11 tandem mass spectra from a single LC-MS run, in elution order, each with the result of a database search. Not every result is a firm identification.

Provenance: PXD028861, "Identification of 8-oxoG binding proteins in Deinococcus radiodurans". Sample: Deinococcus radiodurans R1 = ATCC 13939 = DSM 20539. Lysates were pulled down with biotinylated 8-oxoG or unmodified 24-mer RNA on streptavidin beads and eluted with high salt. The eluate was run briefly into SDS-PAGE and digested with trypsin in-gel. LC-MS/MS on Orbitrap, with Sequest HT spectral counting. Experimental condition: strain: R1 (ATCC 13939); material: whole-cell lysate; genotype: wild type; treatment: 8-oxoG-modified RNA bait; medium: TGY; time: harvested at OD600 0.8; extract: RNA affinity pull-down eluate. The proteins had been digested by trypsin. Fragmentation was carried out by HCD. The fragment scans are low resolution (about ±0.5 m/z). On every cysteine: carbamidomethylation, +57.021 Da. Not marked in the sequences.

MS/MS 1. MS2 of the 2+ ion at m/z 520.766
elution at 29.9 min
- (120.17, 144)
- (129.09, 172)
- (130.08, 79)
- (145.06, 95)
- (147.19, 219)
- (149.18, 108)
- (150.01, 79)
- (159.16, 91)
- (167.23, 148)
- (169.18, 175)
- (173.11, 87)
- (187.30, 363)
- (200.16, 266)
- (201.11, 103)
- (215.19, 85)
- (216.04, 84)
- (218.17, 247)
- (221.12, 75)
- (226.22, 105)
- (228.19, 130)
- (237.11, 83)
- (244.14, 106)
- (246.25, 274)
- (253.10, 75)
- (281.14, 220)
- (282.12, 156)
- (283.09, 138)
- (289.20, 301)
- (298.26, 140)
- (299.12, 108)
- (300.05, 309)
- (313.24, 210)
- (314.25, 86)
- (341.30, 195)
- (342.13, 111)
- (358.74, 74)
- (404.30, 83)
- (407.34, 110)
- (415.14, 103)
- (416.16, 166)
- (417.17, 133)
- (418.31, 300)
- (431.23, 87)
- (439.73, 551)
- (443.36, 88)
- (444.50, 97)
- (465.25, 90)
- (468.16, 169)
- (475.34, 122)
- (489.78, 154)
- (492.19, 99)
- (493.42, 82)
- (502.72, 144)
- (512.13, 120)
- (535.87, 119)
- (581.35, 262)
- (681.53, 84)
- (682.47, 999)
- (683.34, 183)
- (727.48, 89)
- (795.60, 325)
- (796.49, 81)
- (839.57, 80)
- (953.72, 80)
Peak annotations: 147.19 = y1 +K, 289.20 = y3 +AA, 418.31 = y4 +E, 581.35 = y5 +Y, 682.47 = y6 +T, 795.60 = y7 +L, 953.72 = y9 +GT, 145.06 = b2 +SG, 246.25 = b3 +T, 129.09 = y1-H2O, 200.16 = y2-H2O, 228.19 = b3-H2O, 341.30 = b4-H2O, 218.17 = y2 or a3, 512.13 = precursor-H2O^2+, 683.34 = y6 iso1, 796.49 = y7 iso1
Interpretation: SGTLTYEAAK (confident, 99%)
Calculated mass: 1039.5186 Da; Bonds covered: 8 of 9; Source protein: Succinate--CoA ligase [ADP-forming] subunit alpha (sucD, Q9RUY2); Location: 165-174; Species: Deinococcus radiodurans; Measured neutral mass: 1039.517 Da

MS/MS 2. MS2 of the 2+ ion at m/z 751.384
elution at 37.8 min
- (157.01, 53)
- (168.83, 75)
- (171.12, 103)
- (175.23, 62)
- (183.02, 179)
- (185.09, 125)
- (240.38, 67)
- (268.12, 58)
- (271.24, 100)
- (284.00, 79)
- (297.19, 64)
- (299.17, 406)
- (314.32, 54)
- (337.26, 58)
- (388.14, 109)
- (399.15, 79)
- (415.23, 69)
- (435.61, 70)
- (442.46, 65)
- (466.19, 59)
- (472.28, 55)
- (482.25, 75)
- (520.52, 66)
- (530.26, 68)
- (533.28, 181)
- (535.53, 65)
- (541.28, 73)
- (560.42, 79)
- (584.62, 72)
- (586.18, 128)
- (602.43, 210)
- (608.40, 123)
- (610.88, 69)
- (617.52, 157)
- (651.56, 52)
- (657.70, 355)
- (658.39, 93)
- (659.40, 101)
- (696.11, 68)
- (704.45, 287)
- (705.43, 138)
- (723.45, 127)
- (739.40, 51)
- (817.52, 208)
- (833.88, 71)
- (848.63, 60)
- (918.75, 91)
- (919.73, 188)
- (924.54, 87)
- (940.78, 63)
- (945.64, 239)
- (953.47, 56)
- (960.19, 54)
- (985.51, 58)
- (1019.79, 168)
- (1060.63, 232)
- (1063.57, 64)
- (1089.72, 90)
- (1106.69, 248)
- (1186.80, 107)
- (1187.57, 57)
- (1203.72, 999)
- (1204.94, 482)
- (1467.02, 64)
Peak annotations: 175.23 = y1 +R, 560.42 = y5, 617.52 = y6 +G, 704.45 = y7 +S, 817.52 = y8 +L, 918.75 = y9 +T, 1019.79 = y10 +T, 1106.69 = y11 +S, 1203.72 = y12 +P, 602.43 = y12^2+, 171.12 = b2 +IG, 299.17 = b3 +Q, 584.62 = b6 +PST, 1089.72 = y11-NH3, 1186.80 = y12-NH3, 657.70 = y13-H2O^2+, 466.19 = b5-NH3, 924.54 = b10-H2O, 271.24 = a3, 705.43 = y7 iso1
Interpretation: IGQPSTTLSGGEAQR (confident, 99%)
Calculated mass: 1500.7532 Da; Bonds covered: 10 of 14; Source protein: UvrABC system protein A (uvrA, Q46577); Location: 861-875; Species: Deinococcus radiodurans; Measured neutral mass: 1500.753 Da

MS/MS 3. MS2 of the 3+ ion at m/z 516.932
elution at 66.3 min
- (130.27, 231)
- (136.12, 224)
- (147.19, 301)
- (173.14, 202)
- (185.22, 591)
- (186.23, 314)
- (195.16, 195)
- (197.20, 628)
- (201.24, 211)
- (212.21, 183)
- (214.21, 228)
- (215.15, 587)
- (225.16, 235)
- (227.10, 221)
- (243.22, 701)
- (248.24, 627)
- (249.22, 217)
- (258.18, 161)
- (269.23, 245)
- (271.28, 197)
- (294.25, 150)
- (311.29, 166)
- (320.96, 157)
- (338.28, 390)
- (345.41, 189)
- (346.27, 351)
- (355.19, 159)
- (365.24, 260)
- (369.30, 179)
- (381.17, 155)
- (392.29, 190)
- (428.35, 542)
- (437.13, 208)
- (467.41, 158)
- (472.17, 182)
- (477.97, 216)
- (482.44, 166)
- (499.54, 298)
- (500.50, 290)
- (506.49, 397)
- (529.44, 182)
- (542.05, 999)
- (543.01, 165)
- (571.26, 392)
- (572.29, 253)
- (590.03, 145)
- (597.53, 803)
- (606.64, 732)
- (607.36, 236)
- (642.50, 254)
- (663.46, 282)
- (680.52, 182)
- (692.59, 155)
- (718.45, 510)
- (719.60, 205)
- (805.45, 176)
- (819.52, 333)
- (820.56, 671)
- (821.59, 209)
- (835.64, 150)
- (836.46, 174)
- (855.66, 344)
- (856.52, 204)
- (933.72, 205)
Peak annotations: 147.19 = y1 +K, 248.24 = y2 +T, 571.26 = y5 +GHE, 718.45 = y6 +F, 428.35 = y7^2+ +H, 477.97 = y8^2+ +V, 506.49 = y9^2+ +G, 542.05 = y10^2+ +A, 606.64 = y11^2+ +E, 225.16 = b2 +(pyro)-QL, 338.28 = b3 +L, 467.41 = b4 +E, 642.50 = b12-H2O^2+, 197.20 = a2
Interpretation: (pyro)-QLLEAGVHFGHETK (confident, 99%)
Calculated mass: 1547.7732 Da; Bonds covered: 10 of 13; Source protein: Small ribosomal subunit protein uS2 (rpsB, Q9RU79); Location: 8-21; Species: Deinococcus radiodurans; Measured neutral mass: 1547.774 Da

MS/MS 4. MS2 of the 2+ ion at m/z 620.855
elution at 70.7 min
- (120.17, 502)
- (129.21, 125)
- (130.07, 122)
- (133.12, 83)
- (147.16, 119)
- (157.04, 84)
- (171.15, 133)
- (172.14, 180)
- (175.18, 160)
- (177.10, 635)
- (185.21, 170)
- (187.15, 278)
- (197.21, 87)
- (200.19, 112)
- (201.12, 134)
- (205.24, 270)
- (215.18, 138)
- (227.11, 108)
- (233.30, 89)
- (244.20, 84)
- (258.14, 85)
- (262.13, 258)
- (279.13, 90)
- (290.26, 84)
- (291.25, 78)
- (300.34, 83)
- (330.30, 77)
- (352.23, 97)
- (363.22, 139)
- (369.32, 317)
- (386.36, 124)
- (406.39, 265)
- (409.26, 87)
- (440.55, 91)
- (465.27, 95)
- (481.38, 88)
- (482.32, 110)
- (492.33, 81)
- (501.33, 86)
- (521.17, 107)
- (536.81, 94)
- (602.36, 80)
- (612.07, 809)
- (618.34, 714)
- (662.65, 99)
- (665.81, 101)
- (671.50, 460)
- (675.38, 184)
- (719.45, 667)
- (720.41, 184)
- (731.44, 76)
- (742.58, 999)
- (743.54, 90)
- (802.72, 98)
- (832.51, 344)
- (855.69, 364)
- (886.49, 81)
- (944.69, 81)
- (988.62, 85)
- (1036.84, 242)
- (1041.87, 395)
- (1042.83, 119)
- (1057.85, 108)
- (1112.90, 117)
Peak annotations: 175.18 = y1 +R, 501.33 = y4 +NVL, 671.50 = y6 +GL, 742.58 = y7 +A, 855.69 = y8 +I, 1041.87 = y10 +GE, 200.19 = b2 +QA, 386.36 = b4 +GE, 481.38 = b5-H2O, 482.32 = b5-NH3, 172.14 = a2, 369.32 = y3-H2O or b4-NH3, 612.07 = precursor-H2O^2+, 743.54 = y7 iso1, 1042.83 = y10 iso1
Interpretation: QAGEIAGLNVLR (confident, 99%)
Calculated mass: 1239.6935 Da; Bonds covered: 6 of 11; Source protein: Chaperone protein DnaK (dnaK, Q9RY23); Location: 153-164; Species: Deinococcus radiodurans; Measured neutral mass: 1239.695 Da

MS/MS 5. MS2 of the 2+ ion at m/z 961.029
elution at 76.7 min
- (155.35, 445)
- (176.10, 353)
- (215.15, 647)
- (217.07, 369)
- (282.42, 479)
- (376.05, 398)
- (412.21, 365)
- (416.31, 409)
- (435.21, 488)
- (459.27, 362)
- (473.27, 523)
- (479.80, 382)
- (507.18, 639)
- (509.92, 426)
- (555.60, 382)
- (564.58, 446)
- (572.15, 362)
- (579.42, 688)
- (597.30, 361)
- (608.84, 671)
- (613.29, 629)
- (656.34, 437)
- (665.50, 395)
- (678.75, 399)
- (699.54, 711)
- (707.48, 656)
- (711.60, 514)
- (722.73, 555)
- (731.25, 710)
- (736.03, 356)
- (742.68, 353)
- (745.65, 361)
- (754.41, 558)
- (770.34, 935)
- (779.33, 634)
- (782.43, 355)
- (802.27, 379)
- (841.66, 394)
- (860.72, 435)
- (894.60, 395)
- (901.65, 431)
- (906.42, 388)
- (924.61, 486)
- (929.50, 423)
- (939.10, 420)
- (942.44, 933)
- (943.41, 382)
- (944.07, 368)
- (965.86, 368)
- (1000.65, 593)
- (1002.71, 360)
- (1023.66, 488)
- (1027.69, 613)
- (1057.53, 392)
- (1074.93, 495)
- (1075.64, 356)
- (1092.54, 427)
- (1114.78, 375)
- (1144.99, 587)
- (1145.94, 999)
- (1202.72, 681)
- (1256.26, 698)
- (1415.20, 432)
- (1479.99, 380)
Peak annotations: 1002.71 = y9, 1479.99 = y13, 579.42 = b5, 707.48 = b6 +Q
Interpretation: LAQEHQLVQLSTGDILR (probable, 90%)
Calculated mass: 1920.0429 Da; Bonds covered: 4 of 16; Source protein: Adenylate kinase (adk, Q9RSK7); Location: 26-42; Species: Deinococcus radiodurans; Measured neutral mass: 1920.043 Da

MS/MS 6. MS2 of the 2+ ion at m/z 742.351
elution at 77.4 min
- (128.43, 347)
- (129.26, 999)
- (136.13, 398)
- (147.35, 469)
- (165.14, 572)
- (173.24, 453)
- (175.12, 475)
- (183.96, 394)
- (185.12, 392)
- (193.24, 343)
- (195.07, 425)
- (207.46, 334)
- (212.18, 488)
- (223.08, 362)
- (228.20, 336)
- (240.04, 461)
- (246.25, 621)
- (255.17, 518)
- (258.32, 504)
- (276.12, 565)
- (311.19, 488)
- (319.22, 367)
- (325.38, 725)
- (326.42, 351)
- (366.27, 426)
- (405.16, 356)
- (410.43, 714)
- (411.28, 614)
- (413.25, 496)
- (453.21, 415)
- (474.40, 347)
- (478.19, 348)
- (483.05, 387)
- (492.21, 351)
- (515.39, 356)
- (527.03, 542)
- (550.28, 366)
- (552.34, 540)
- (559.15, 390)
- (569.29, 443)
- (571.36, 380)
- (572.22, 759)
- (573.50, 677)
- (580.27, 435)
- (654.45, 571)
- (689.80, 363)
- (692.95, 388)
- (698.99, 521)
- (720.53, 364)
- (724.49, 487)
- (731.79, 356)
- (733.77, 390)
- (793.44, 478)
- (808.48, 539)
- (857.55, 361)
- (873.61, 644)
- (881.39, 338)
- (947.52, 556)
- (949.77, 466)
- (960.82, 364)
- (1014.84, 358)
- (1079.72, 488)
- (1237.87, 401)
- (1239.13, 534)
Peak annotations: none made
Interpretation: unknown
Measured neutral mass: 1482.687 Da

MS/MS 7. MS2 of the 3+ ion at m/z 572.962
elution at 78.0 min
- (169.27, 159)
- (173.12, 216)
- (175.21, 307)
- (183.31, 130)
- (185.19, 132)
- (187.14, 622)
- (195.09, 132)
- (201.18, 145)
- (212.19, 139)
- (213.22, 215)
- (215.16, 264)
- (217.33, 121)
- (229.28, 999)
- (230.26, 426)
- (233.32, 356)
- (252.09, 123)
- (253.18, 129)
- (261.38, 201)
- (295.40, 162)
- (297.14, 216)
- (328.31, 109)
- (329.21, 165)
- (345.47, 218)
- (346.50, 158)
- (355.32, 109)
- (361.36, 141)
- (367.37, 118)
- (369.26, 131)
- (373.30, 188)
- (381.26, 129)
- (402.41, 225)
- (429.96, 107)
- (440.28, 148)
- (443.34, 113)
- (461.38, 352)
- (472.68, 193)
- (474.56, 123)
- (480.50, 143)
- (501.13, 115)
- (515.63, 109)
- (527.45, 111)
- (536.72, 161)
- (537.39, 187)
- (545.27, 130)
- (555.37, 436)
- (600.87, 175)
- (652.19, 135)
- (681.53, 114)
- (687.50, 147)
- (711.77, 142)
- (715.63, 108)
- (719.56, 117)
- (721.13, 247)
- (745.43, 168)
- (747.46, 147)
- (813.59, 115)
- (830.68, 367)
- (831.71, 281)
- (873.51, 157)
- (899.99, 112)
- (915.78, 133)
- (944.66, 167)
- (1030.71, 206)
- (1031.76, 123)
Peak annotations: 175.21 = y1 +R, 461.38 = y4 +DNG, 687.50 = y6 +LI, 873.51 = y8 +DA, 545.27 = b4, 745.43 = b6 +EA, 373.30 = b6^2+, 480.50 = b8^2+ +VD, 1030.71 = b9 +A, 328.31 = y3-H2O, 443.34 = y4-H2O, 527.45 = b4-H2O, 1031.76 = b9 iso1
Interpretation: RM(ox)LQEAVDALIDNGR (unlikely, 35%) or RM(ox)LQEAVDALLDNGR (unlikely, 35%) or none of these (unlikely, 30%)
These differ only by I and L, which have the same mass.
Measured neutral mass: 1715.864 Da

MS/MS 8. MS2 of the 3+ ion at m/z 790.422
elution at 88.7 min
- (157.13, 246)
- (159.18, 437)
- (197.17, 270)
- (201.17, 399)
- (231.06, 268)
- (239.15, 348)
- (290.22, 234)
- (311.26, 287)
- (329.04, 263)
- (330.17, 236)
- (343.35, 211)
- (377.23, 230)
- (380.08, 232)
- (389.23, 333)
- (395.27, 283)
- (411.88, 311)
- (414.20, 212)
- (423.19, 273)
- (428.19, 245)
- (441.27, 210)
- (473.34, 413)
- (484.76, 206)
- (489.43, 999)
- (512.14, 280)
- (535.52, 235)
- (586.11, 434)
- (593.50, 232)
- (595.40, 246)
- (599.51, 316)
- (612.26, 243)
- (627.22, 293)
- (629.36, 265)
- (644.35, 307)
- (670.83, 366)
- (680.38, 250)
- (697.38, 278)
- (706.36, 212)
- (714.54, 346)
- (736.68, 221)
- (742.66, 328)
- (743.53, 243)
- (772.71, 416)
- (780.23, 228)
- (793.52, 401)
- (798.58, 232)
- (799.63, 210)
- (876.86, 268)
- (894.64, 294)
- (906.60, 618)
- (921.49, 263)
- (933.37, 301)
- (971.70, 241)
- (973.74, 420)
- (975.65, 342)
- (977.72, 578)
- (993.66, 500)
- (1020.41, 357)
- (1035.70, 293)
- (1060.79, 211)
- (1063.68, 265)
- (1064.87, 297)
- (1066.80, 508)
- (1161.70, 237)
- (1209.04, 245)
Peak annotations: 736.68 = y7, 894.64 = y9 +GT, 993.66 = y10 +V, 612.26 = y13^2+ +GTA, 697.38 = y15^2+ +IG, 395.27 = b4, 793.52 = b8, 906.60 = b9 +L, 977.72 = b10 +A, 1063.68 = b23^2+, 780.23 = y17-H2O^2+, 377.23 = b4-H2O
Interpretation: HAGEGLLDLAIGGTAVGTGLNAHPK (probable, 90%)
Calculated mass: 2368.2499 Da; Bonds covered: 9 of 24; Source protein: Fumarate hydratase class II (fumC, Q9RR70); Location: 219-243; Species: Deinococcus radiodurans; Measured neutral mass: 2368.244 Da

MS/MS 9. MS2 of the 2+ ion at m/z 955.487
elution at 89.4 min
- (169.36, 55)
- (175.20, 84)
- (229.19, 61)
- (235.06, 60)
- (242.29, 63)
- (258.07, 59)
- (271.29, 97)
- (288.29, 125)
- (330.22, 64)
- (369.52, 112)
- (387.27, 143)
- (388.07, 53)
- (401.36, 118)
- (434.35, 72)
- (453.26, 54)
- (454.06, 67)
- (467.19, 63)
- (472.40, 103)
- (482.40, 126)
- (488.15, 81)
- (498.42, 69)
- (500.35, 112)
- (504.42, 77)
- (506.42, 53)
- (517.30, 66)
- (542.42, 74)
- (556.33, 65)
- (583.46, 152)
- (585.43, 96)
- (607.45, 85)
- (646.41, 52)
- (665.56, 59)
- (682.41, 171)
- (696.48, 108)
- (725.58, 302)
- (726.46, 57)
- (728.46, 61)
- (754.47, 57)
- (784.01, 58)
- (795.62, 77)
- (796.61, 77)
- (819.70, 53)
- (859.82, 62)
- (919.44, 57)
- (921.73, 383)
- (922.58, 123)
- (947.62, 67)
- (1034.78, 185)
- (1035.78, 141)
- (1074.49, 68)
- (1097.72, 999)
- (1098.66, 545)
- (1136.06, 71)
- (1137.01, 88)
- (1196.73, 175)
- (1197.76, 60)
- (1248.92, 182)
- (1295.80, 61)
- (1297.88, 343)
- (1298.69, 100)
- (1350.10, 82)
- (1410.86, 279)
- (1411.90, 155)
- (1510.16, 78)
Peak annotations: 175.20 = y1 +R, 504.42 = y4 +NSQ, 1097.72 = y9, 1196.73 = y10 +V, 1297.88 = y11 +T, 1410.86 = y12 +I, 330.22 = b3 +ITD, 401.36 = b4 +A, 500.35 = b5 +V, 482.40 = b5-H2O, 696.48 = b7-H2O, 795.62 = b8-H2O, 472.40 = a5, 585.43 = a6, 1098.66 = y9 iso1, 1197.76 = y10 iso1, 1298.69 = y11 iso1, 1411.90 = y12 iso1
Interpretation: ITDAVITVPAYFDNSQR (confident, 99%)
Calculated mass: 1908.9581 Da; Bonds covered: 8 of 16; Source protein: Chaperone protein DnaK (dnaK, Q9RY23); Location: 132-148; Species: Deinococcus radiodurans; Measured neutral mass: 1908.959 Da

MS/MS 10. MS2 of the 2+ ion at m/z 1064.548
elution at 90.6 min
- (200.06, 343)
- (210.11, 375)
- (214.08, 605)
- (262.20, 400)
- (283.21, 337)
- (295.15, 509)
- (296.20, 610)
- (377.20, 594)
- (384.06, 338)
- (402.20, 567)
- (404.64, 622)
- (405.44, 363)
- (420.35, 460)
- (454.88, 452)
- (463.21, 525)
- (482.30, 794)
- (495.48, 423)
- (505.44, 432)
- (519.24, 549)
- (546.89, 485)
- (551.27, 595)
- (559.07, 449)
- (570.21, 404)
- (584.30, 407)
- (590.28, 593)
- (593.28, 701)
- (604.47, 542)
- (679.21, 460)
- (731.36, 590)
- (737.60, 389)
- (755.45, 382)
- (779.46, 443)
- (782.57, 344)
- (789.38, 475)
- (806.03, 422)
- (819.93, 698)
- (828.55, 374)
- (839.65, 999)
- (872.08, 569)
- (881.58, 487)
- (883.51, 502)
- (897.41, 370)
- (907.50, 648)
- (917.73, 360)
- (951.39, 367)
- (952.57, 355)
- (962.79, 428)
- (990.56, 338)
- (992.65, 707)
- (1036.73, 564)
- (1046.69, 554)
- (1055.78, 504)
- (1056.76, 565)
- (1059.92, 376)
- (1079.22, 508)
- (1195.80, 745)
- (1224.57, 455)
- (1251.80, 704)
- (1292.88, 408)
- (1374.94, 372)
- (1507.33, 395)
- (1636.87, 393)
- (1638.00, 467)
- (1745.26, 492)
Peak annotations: 262.20 = y2 +DK, 505.44 = y5 +VGS, 604.47 = y6 +V, 789.38 = y8 +NA, 384.06 = b4, 755.45 = b8, 295.15 = b3-H2O, 296.20 = b3-NH3, 214.08 = a2, 551.27 = b6-H2O or y11^2+, 1055.78 = precursor-H2O^2+
Interpretation: QIAANAGEEGSVIVNAVVGSDK (probable, 90%)
Calculated mass: 2127.0808 Da; Bonds covered: 6 of 21; Source protein: Chaperonin GroEL (groEL, Q9RWQ9); Location: 452-473; Species: Deinococcus radiodurans; Measured neutral mass: 2127.081 Da

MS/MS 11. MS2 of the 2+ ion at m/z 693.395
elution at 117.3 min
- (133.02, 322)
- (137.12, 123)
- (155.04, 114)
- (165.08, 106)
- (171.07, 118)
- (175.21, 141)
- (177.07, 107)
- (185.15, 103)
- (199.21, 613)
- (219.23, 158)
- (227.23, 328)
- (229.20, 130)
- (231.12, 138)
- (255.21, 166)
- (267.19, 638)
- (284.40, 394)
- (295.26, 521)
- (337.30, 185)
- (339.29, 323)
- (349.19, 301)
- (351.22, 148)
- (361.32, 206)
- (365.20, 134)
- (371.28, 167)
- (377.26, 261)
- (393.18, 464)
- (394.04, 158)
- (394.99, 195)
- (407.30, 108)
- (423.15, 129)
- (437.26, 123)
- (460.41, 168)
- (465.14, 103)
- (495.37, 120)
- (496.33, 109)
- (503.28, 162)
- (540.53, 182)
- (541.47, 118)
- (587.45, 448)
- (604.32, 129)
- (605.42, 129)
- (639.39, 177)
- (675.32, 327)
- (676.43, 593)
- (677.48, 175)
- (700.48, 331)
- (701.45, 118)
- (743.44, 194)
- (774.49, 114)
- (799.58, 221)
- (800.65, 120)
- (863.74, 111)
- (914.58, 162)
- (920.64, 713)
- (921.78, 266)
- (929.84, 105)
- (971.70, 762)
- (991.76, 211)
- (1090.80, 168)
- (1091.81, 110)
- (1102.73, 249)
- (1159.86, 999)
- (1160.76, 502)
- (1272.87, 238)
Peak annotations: 175.21 = y1 +R, 700.48 = y6, 914.58 = y8 +DV, 971.70 = y9 +G, 1102.73 = y10 +M, 1159.86 = y11 +G, 1272.87 = y12 +L, 227.23 = b2 +IL, 284.40 = b3 +G, 199.21 = a2, 587.45 = y5 or b6, 799.58 = b8 or y7, 701.45 = y6 iso1, 1160.76 = y11 iso1
Interpretation: ILGMGDVLGLIER (confident, 99%)
Calculated mass: 1384.7748 Da; Bonds covered: 7 of 12; Source protein: Signal recognition particle protein (ffh, Q9RTC9); Location: 292-304; Species: Deinococcus radiodurans; Measured neutral mass: 1384.775 Da